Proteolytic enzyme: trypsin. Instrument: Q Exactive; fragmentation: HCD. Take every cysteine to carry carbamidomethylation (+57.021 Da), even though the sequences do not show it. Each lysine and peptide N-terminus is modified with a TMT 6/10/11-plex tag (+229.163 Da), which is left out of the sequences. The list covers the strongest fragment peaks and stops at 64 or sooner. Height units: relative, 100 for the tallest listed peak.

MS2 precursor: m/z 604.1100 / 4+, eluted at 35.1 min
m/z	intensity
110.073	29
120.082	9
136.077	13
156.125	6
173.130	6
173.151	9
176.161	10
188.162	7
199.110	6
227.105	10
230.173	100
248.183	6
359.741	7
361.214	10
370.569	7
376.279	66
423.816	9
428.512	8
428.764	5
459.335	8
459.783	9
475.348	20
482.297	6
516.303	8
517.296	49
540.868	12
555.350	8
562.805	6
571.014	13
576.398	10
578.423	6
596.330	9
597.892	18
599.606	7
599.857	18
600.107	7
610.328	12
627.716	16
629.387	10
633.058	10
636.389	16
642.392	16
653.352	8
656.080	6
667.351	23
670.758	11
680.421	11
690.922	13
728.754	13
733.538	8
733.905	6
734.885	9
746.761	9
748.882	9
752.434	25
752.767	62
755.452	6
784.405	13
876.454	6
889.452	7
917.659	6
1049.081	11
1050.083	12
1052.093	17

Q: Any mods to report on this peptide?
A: No reportable modification.

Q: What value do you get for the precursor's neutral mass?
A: Applying (m/z − 1.00728) × 4 yields 2412.411 Da.

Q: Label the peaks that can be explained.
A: y1 +K (376.28), y2 +K (733.54), y3^2 +I (423.82), y4 +A (917.66), y4^2 (459.34), y5^2 +Y (540.87), y6^2 +N (597.89), y8^2 +GE (690.92), b1 +M (361.21), b2^2 +K (359.74), b4^2 +AE (459.78), b5^2 +D (517.30), b7^2 +GE (610.33), b8^2 +N (667.35), b9^2 +Y (748.88), b10^2 +A (784.41), p-H2O^4 (599.61), p-NH3^4 (599.86), imm(Y) (136.08), intact tag (230.17), p-NH3^4 M+1 (600.11)

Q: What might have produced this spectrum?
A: MKAEDGENYAIKK, confident, 99%

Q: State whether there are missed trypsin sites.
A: Missed after K2 and K12; count 2.

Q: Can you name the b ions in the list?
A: b1, b2, b4, b5, b7, b8, b9 and b10.